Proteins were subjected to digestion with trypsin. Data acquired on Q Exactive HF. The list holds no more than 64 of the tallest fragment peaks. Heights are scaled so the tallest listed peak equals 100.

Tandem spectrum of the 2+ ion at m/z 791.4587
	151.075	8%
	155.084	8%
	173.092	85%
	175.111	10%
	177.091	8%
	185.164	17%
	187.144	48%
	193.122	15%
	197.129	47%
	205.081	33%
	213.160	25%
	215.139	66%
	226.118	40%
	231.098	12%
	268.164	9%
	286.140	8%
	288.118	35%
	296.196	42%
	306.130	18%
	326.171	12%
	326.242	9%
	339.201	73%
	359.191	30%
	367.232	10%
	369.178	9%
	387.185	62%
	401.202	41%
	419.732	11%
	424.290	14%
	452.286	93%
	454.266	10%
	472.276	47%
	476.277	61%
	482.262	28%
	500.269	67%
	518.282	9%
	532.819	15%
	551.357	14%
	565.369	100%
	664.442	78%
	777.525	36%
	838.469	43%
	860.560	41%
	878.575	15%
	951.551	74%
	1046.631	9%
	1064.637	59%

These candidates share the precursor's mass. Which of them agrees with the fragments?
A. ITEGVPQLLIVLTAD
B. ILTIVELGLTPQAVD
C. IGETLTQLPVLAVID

Choice A (ITEGVPQLLIVLTAD). How many b and y ions match? 9 for A, 0 for B and 1 for C.

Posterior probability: 99%
Matched peaks:
m/z 565.369: internal PQLLI
m/z 452.286: internal PQLL
m/z 664.442: internal PQLLIV
m/z 951.551: b9
m/z 339.201: internal PQL
m/z 500.269: b5
m/z 215.139: b2
m/z 387.185: internal TEGV
m/z 1064.637: b10
m/z 187.144: a2
m/z 197.129: b2-18
m/z 472.276: a5
m/z 838.469: b8
m/z 401.202: b4
m/z 288.118: y3-18
m/z 205.081: y2
m/z 482.262: b5-18
m/z 306.130: y3
m/z 326.171: b3-18
m/z 326.242: internal LIV
m/z 1046.631: b10-18
m/z 518.282: y5
m/z 286.140: internal EGV